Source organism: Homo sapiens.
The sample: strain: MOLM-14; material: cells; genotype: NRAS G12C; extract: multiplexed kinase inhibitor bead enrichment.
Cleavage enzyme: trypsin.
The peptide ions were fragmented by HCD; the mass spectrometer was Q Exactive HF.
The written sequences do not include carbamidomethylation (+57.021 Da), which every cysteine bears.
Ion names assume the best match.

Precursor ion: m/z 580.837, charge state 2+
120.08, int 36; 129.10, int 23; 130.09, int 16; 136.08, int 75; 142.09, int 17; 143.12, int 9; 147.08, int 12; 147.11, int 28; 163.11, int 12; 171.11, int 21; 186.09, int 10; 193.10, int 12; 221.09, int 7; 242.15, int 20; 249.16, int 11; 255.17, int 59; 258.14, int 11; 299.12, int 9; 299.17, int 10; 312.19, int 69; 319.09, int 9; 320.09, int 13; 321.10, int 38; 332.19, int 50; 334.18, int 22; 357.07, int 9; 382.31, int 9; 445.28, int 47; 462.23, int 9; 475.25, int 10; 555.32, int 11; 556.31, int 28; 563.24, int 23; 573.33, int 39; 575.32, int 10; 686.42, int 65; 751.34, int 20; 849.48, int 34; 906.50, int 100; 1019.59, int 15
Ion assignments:
| m/z | ion |
|---|---|
| 906.50 | y8 |
| 136.08 | immonium Y |
| 312.19 | b3 |
| 686.42 | y6 |
| 255.17 | b2 |
| 332.19 | y3 |
| 445.28 | y4 |
| 573.33 | y5 |
| 849.48 | y7 |
| 147.11 | y1 |
| 556.31 | y5-NH3 |
| 129.10 | y1-H2O |
| 334.18 | internal LGY |
| 171.11 | internal LG |
| 242.15 | internal IQ |
| 142.09 | b1 |
| 130.09 | y1-NH3 |
| 1019.59 | y9 |
| 193.10 | internal GY-CO |
| 258.14 | y2-NH3 |
| 299.17 | internal QLG |
| 475.25 | b4 |
| 186.09 | internal GQ |
| 143.12 | internal LG-CO |
| 462.23 | internal GYIQ |
| 221.09 | internal GY |
Best candidate: [Acetyl]-VLGYIQLGQK (prob. 90%)
Formula: C54H89N13O15; Calculated monoisotopic mass: 1159.6601 Da; Matched intensity: 78%; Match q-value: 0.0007; Measured neutral mass: 1159.659 Da; Order taken from the database: G8-Q9